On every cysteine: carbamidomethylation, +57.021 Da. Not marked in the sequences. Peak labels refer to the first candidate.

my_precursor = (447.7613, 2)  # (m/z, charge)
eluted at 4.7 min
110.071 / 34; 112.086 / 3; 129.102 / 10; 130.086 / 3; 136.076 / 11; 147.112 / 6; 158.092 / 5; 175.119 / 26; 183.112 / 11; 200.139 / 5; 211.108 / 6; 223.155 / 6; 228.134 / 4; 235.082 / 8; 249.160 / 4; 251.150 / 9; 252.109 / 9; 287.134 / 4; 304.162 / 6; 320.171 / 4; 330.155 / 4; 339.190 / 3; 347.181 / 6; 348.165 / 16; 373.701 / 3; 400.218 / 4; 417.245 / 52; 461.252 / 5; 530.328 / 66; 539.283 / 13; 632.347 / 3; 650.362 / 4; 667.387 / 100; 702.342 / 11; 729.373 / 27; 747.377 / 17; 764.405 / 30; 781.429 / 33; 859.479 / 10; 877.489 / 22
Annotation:
- 175.119: y1
- 304.162: y2
- 417.245: y3
- 530.328: y4
- 667.387: y5
- 781.429: y6
- 228.134: b2
- 158.092: y1-NH3
- 287.134: y2-NH3
- 400.218: y3-NH3
- 650.362: y5-NH3
- 764.405: y6-NH3
- 211.108: b2-NH3
- 347.181: b3-H2O
- 348.165: b3-NH3
- 461.252: b4-NH3
- 200.139: a2
- 223.155: internal HL-CO
- 251.150: internal HL
- 252.109: internal NH
- 110.071: immonium H
- 112.086: immonium R-NH3
Proposed peptide: LNHLLER
Posterior probability: 99%
PTMs: none
Molecular formula: C39H67N13O11
Error: -0.3 ppm
Bond coverage: 6 of 6
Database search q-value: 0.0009

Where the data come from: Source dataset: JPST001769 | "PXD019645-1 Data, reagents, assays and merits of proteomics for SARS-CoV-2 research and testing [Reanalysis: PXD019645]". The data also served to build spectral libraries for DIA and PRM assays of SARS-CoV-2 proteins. Proteins were subjected to digestion with trypsin. Measurements were performed with Orbitrap Fusion Lumos as the instrument.